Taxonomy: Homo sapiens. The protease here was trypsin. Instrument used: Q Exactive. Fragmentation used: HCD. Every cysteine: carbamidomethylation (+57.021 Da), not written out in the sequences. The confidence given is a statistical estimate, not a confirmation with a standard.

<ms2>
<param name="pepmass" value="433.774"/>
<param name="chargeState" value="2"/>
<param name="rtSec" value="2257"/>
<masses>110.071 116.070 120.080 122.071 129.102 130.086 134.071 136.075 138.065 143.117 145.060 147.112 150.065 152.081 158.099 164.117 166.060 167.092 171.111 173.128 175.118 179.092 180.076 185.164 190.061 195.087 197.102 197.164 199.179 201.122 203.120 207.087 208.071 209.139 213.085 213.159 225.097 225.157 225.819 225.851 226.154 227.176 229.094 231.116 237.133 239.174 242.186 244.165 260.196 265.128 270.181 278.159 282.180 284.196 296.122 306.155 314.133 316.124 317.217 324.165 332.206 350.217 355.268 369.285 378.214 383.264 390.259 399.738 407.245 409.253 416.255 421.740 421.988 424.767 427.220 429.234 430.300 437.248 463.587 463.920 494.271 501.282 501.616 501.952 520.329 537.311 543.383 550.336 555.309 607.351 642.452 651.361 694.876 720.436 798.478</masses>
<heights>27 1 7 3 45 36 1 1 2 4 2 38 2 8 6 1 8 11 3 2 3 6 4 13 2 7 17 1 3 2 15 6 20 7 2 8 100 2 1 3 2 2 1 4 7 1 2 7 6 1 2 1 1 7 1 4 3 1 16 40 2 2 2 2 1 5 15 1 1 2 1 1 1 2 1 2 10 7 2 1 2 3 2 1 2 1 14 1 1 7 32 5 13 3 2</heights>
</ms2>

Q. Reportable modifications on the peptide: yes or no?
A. No modification to report.

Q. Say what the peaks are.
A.
imm. H	110.071
y1-H2O	129.102
y1-NH3	130.086
internal IG-CO	143.117
y1	147.112
internal IG	171.111
internal VI-CO	185.164
a2	197.102
internal II-CO	199.179
b2-H2O	207.087
internal HV-CO	209.139
internal VI	213.159
b2	225.097
internal II	227.176
internal HV	237.133
y2-H2O	242.186
y2	260.196
internal IIG	284.196
b3-H2O	306.155
y3	317.217
b3	324.165
internal HVI	350.217
internal VIIG	383.264
y7 2+	390.259
a4	409.253
prec-H2O 2+	424.767
y4	430.300
b4	437.248
y5	543.383
b5	550.336
b6	607.351
y6	642.452
b7	720.436

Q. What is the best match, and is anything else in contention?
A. SHVIIGLK (confidence 99%)

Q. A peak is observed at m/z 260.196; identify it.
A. That's y2 at m/z 260.196, in other words the last 2 residues (LK), charge 1+.

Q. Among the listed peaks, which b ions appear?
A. b2, b3, b4, b5, b6 and b7.